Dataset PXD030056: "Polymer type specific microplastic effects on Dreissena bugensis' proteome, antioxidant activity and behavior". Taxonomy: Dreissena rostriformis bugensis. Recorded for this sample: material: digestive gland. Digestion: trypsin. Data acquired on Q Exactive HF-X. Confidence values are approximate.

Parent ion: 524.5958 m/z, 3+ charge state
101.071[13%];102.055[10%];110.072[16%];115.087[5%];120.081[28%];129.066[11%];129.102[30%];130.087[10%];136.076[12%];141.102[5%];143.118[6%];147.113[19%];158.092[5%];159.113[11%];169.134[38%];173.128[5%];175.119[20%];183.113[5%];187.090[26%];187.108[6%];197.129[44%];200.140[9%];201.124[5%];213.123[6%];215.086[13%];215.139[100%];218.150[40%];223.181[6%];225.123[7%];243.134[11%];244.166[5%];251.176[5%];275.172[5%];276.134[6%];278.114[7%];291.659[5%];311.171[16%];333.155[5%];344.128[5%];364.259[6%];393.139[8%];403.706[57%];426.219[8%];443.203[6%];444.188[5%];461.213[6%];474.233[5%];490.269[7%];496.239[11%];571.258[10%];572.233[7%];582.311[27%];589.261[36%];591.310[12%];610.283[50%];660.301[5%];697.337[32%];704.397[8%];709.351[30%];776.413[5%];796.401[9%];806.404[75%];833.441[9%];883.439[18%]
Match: QGFEQVSVDGVNHR
Probability: 90%
Runners-up: none found
PTMs: none
Monoisotopic mass: 1570.7488 Da
Intensity explained: 20%
Bond coverage: 7 of 13
Fragment annotation:
y1 +R: 175.119
y3 +NH: 426.219
y5 +GV: 582.311
y5 2+: 291.659
y6 +D: 697.337
y7 +V: 796.401
y8 +S: 883.439
b3 +QGF: 333.155
b4-H2O: 444.188
a1: 101.071
a2: 158.092
immonium E: 102.055
immonium H: 110.072
immonium F: 120.081